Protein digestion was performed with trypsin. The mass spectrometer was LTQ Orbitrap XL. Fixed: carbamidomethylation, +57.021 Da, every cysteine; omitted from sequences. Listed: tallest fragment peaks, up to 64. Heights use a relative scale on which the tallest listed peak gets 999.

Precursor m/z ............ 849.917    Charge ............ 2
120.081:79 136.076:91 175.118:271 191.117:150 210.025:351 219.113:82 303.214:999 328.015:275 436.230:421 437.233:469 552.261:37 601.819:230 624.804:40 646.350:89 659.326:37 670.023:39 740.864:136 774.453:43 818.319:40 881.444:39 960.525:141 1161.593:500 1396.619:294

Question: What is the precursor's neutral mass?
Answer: A neutral mass of 1697.819 Da follows from (m/z − 1.00728) × 2.

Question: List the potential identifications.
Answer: AFYDGNAWKVEDKR (prob. 99%)

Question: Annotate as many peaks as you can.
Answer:
y(1): 175.118
y(2): 303.214
y(5): 646.350
y(6): 774.453
y(7): 960.525
y(10)^2: 601.819
y(11)^2: 659.326
y(12)^2: 740.864
b(2): 219.113
b(12): 1396.619
a(2): 191.117
imm(F): 120.081
imm(Y): 136.076

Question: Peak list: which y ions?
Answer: y1, y2, y5, y6, y7, y10, y11 and y12.

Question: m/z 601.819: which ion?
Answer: It is y(10)^2 at m/z 601.819: the last 10 residues (GNAWKVEDKR), charge 2+.